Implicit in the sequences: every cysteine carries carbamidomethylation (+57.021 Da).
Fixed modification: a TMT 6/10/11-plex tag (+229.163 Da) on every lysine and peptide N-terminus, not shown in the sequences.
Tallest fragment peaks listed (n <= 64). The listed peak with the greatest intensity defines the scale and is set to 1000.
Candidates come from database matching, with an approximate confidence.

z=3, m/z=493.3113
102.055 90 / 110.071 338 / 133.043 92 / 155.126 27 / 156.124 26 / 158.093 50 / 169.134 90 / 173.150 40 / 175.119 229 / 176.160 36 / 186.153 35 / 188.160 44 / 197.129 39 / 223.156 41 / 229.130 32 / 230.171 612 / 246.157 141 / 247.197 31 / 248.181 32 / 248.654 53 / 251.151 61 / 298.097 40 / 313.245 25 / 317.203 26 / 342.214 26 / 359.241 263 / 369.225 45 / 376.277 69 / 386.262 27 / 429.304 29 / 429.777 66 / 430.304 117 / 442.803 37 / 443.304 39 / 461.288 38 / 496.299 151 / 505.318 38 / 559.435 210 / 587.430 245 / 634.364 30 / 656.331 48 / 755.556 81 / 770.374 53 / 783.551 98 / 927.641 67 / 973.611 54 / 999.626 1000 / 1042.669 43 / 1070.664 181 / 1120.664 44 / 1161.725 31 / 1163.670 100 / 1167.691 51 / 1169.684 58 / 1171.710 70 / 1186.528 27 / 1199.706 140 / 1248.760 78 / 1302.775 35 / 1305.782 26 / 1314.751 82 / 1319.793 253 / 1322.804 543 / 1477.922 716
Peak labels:
m/z 376.28: y1
m/z 505.32: y2
m/z 634.36: y3
m/z 1161.73: y6
m/z 317.20: b1
m/z 973.61: b5
m/z 1477.92: parent
m/z 102.06: E immonium
m/z 230.17: intact tag
Proposed sequence: SGIKEEK, 90%
Mods: only the fixed ones
Elemental formula: C57[13C]12H119N12[15N]3O19
Precursor error: +0.0 ppm
Bond coverage: 4 of 6
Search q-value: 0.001
Species: Homo sapiens

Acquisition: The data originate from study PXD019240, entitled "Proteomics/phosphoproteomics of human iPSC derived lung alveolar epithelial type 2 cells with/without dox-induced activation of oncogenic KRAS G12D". Biological source: Homo sapiens. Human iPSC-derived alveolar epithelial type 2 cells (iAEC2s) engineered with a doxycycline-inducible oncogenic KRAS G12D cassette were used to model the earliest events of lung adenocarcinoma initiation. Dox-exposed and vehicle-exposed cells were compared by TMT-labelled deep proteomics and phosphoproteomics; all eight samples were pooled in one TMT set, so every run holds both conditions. Recorded for this sample: strain: iPSC line with NKX2-1 GFP and SFTPC tdTomato reporters; material: iPSC-derived alveolar epithelial type 2 cells; genotype: doxycycline-inducible KRAS G12D in AAVS1; extract: whole proteome; tmt mix: doxycycline vs vehicle. enzyme=trypsin. The experiment used Q Exactive HF-X as its mass spectrometer. Charge deconvolution was applied to those fragments whose charge was readable.